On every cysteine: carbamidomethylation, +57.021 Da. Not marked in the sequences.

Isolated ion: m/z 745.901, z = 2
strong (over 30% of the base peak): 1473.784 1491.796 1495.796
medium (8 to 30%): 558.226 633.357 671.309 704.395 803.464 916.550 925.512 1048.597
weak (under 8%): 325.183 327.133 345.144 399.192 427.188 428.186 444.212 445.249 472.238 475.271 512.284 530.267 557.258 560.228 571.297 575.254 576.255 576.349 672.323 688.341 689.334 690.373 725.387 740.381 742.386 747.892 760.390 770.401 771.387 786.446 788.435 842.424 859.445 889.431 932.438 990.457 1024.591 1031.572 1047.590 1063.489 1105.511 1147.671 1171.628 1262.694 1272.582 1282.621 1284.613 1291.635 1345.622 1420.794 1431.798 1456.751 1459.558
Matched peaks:
- y6+, 633.357
- y7+, 704.395
- y8+, 803.464
- y9+, 916.550
- y10+, 1047.590
- b3+, 345.144
- b4+, 444.212
- b5+, 575.254
- b6+, 688.341
- y8-NH3+, 786.446
- b3-H2O+, 327.133
- b4-NH3+, 427.188
- b5-NH3+, 558.226
- b6-NH3+, 671.309
Putative IDs: {"QTDVMIVAGTLTNK": "probable"}
Modified residues: none
Formula: C63H111N17O22S
Monoisotopic mass: 1489.7810 Da
Intensity explained: 27%
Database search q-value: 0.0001

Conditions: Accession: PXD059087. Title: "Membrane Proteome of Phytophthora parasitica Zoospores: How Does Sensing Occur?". Source organism: Phytophthora nicotianae. Sample details: material: zoospore flagella membrane fraction; time: zoospore stage; medium: V8 liquid medium, then 2% water agar for 7 days, zoospores released in water; extract: membrane-enriched (Mem-PER), SDS-PAGE gel band in-gel tryptic digest. The protease used was trypsin. Acquired on timsTOF Pro.